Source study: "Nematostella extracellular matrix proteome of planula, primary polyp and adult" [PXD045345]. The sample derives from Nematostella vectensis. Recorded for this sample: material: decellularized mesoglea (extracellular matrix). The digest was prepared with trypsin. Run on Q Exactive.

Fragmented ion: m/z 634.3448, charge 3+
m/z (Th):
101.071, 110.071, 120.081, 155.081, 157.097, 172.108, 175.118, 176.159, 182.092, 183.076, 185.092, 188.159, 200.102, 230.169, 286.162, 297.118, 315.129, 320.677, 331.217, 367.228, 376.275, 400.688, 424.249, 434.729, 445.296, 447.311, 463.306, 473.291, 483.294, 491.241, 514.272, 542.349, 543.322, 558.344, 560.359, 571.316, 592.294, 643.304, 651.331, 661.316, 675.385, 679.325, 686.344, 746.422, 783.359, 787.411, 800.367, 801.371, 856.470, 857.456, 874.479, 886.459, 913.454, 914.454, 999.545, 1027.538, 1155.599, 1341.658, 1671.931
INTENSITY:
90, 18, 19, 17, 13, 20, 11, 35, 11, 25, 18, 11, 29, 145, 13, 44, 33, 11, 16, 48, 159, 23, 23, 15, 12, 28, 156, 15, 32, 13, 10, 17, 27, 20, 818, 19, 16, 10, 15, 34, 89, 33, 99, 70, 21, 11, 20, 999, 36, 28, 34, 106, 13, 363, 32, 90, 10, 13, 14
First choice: [TMT6plex]-HGFDDLIQADPSK[TMT6plex]
Confidence: 99%
Calculated mass: 1900.0096 Da | Share of listed intensity explained: 88% | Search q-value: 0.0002 | Measured neutral mass: 1900.013 Da
Fragment assignments: [(101.071, "immonium Q"), (110.071, "immonium H"), (120.081, "immonium F"), (157.097, "PS-CO internal"), (172.108, "QA-CO internal"), (185.092, "PS internal"), (200.102, "QA internal"), (230.169, "cleaved tag"), (286.162, "b3^2"), (315.129, "QAD internal"), (367.228, "b1"), (376.275, "y1"), (424.249, "b2"), (445.296, "y2-H2O"), (463.306, "y2"), (514.272, "b7^2"), (542.349, "y3-H2O"), (543.322, "a3"), (560.359, "y3"), (571.316, "b3"), (675.385, "y4"), (686.344, "b4"), (746.422, "y5"), (783.359, "b5-H2O"), (801.371, "b5"), (856.470, "y6-H2O"), (857.456, "y6-NH3"), (874.479, "y6"), (886.459, "a6"), (914.454, "b6"), (999.545, "a7"), (1027.538, "b7"), (1155.599, "b8"), (1341.658, "b10")]